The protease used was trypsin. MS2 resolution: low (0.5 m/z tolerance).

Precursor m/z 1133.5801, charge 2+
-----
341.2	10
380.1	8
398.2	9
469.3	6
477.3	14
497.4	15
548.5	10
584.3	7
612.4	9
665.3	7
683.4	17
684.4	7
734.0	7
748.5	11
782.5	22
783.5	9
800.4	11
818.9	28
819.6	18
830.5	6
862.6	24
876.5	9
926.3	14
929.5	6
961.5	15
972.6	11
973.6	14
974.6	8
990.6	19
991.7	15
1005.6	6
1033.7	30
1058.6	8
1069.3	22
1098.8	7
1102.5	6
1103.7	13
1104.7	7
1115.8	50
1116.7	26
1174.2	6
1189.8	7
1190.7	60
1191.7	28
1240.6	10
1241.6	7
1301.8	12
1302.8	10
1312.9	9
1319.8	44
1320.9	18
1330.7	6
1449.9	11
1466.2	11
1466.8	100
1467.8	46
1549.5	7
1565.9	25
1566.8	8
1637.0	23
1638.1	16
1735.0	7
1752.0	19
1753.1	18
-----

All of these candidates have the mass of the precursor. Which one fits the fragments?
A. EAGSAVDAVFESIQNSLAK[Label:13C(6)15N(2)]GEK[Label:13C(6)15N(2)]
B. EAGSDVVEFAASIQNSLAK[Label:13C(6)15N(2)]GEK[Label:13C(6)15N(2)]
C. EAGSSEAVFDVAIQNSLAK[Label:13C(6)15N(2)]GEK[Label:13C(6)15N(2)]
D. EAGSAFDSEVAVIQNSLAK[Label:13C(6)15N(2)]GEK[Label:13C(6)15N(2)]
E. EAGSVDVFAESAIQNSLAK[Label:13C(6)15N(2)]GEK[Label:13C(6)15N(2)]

Answer: A
How many b and y ions does each candidate match? 22 for A, 13 for B, 11 for C, 12 for D and 13 for E.

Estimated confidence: 99%
Peak labels: 1466.8 is y13; 1190.7 is y11; 1467.8 is y13 iso1; 1319.8 is y12; 1033.7 is y20(2+); 1191.7 is y11 iso1; 1565.9 is y14; 862.6 is y8; 1637.0 is y15; 782.5 is b9-H2O; 1069.3 is y21(2+); 990.6 is y9; 1752.0 is y16; 1320.9 is y12 iso1; 1753.1 is y16 iso1; 683.4 is b8-H2O; 1638.1 is y15 iso1; 497.4 is b6-H2O; 961.5 is y18(2+); 991.7 is y9 iso1; 926.3 is y17(2+); 973.6 is y9-NH3; 477.3 is y4; 1103.7 is y10; 1301.8 is y12-H2O; 748.5 is y7; 800.4 is b9; 972.6 is y9-H2O; 1449.9 is y13-NH3; 548.5 is y5; 341.2 is y3; 1302.8 is y12-H2O iso1; 612.4 is b7-H2O; 398.2 is b5-H2O; 783.5 is b9-H2O iso1; 876.5 is y16(2+); 1566.8 is y14 iso1; 1058.6 is b11-H2O; 974.6 is y9-NH3 iso1; 1104.7 is y10 iso1; 1735.0 is y16-NH3; 734.0 is y13(2+); 929.5 is b10-H2O